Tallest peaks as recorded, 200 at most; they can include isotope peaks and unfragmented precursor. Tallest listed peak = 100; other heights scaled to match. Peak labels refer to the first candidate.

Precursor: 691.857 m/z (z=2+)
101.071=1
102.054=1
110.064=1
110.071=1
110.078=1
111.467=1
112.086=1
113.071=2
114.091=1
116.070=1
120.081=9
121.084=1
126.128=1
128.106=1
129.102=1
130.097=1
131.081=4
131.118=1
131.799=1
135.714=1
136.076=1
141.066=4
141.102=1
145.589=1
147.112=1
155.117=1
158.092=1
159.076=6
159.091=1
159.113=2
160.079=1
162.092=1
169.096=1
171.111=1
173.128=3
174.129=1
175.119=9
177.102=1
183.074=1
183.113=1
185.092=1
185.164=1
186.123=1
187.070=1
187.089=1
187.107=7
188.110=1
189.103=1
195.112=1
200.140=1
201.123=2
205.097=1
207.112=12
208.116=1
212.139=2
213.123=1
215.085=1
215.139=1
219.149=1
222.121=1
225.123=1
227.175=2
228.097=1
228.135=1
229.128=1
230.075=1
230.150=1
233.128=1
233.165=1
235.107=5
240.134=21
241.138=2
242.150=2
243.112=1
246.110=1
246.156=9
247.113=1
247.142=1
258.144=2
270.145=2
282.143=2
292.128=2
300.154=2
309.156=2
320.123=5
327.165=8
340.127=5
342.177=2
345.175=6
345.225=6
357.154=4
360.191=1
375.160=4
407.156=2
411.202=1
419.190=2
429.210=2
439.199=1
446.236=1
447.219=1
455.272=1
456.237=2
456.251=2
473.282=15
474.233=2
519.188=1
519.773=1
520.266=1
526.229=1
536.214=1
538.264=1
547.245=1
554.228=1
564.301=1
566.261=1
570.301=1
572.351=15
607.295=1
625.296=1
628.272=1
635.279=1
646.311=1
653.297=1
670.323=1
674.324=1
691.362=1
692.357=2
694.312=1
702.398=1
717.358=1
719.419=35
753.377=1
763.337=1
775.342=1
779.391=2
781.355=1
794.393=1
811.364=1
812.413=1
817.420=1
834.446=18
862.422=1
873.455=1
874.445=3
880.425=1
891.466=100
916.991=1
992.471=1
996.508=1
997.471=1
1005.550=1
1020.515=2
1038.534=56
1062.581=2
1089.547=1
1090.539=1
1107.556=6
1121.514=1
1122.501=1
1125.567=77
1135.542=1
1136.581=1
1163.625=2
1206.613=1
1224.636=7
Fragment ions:
Q immonium 101.07
R-NH3 immonium 112.09
F immonium 120.08
F immonium isotope 121.08
a(2) 131.08
b(2)-H2O 141.07
y(1)-NH3 158.09
b(2) 159.08
internal VS-CO 159.11
b(2) isotope 160.08
internal VS-H2O 169.10
internal VA 171.11
internal TV-CO 173.13
internal TV-CO isotope 174.13
y(1) 175.12
internal FG-CO 177.10
internal TV-H2O 183.11
internal VS 187.11
internal VS isotope 188.11
internal VQ-CO 200.14
internal TV 201.12
internal FG 205.10
internal SF-CO 207.11
internal SF-CO isotope 208.12
internal FV-CO 219.15
internal VQ 228.14
y(2)-NH3 229.13
a(3) 230.15
internal SF 235.11
b(3)-H2O 240.13
b(3)-H2O isotope 241.14
y(2) 246.16
internal FV 247.14
b(3) 258.14
internal SFG 292.13
internal FGD 320.12
b(4)-H2O 327.17
b(4) 345.18
y(3) 345.23
internal SFGD 407.16
internal GDFV 419.19
y(8)++ 446.24
y(4)-H2O 455.27
y(4)-NH3 456.25
y(4) 473.28
b(5)-H2O 474.23
y(9)++ 519.77
y(5) 572.35
y(6)-NH3 702.40
y(6) 719.42
b(8) 811.36
y(7)-NH3 817.42
y(7) 834.45
y(8)-H2O 873.46
y(8)-NH3 874.45
y(8) 891.47
y(9) 1038.53
y(10)-H2O 1107.56
y(10) 1125.57
y(11) 1224.64
Proposed peptides:
- GTVSFGDFVQVAR [99%]
Molecular formula: C62H95N17O19
Matched intensity: 83%
Backbone bonds with an ion: 11 of 12
Observed mass: 1381.699 Da
Stretches of unproven order: G1-T2

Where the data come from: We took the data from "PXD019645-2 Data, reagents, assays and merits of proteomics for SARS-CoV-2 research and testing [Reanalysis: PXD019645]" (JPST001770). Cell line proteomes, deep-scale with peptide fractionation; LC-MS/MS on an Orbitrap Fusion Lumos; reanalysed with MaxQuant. Enzyme used for proteolysis: trypsin. Instrument | Orbitrap Fusion Lumos.